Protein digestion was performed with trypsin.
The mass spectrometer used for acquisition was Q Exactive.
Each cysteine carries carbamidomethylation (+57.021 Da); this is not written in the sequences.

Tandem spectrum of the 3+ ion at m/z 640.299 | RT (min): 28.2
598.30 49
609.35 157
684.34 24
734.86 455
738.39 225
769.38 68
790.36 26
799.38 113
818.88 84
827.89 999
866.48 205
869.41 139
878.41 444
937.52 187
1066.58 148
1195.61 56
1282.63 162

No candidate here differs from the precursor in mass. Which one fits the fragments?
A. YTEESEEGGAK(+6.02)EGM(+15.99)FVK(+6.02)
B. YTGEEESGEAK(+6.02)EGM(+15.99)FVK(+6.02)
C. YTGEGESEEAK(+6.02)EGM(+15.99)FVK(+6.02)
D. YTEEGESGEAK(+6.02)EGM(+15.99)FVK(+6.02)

Answer: C (YTGEGESEEAK(+6.02)EGM(+15.99)FVK(+6.02)).

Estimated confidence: confident, 99%
Assigned peaks: 866.48 y7, 937.52 y8, 1066.58 y9, 1195.61 y10, 598.30 y10++, 1282.63 y11, 734.86 y13++, 799.38 y14++, 827.89 y15++, 878.41 y16++, 790.36 y14-H2O++, 818.88 y15-H2O++, 869.41 y16-H2O++